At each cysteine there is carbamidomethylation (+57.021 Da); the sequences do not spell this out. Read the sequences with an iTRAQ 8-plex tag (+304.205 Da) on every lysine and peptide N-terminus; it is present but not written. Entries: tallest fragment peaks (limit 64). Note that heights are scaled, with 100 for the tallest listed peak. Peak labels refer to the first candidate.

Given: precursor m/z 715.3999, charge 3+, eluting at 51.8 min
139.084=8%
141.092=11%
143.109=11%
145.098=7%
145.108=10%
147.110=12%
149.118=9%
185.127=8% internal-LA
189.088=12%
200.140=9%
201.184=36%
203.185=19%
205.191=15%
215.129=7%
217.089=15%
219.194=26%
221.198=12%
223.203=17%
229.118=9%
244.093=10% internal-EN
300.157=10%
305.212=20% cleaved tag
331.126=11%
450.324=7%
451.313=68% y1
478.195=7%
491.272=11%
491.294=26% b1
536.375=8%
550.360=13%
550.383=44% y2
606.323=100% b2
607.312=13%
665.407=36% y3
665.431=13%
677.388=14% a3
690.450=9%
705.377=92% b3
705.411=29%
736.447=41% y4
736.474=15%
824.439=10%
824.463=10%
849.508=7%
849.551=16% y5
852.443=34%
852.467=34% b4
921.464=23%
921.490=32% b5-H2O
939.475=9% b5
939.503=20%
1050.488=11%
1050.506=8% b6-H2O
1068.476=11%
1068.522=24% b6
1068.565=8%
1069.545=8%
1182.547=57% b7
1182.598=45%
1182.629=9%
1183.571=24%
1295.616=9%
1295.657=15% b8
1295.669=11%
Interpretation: WDVFSENLLADVK 0.99
Elemental formula: C85[13C]14H154N22[15N]2O28
Theoretical neutral mass: 2143.1775 Da
Error: +0.2 ppm
Bonds covered: 12 of 12
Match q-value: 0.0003
Taxon: Felis catus
Neutral mass: 2143.178 Da
Order not fixed by the main ion series: none

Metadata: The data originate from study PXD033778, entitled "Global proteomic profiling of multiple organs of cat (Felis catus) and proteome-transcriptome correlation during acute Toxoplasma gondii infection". The sample comes from Felis catus. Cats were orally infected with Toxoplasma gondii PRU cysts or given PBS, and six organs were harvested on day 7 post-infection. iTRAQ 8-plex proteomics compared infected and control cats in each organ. Conditions of this sample: time: 7 days post-infection. Proteins were proteolysed with trypsin. Spectrometer: TripleTOF 5600.